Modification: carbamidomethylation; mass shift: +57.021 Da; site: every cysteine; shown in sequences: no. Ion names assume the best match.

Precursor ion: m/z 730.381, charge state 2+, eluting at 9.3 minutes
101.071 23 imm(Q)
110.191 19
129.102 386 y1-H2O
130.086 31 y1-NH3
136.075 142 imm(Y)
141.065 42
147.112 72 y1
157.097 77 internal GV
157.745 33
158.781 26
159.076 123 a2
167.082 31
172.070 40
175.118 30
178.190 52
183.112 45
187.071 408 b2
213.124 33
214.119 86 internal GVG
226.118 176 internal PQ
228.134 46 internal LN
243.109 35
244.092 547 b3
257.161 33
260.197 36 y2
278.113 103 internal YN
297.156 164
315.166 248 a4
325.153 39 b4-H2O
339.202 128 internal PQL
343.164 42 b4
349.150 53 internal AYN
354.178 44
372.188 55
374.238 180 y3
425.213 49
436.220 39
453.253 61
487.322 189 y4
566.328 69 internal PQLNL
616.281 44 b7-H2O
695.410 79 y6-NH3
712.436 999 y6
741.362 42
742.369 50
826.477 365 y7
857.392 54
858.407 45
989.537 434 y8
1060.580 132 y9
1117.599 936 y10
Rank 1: GEGVGAYNPQLNLK
Assignment confidence: 0.99
Alternatives: none close
Molecular formula: C64H102N18O21; Calculated monoisotopic mass: 1458.7467 Da; Explained intensity: 86%; Bonds covered: 11 of 13; Neutral mass: 1458.747 Da; Stretches of unproven order: G1-E2, P9-Q10

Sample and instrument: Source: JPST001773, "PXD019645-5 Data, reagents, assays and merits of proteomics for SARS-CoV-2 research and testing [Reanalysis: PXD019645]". Proteins were digested with trypsin. Analysis was carried out on Orbitrap Fusion Lumos.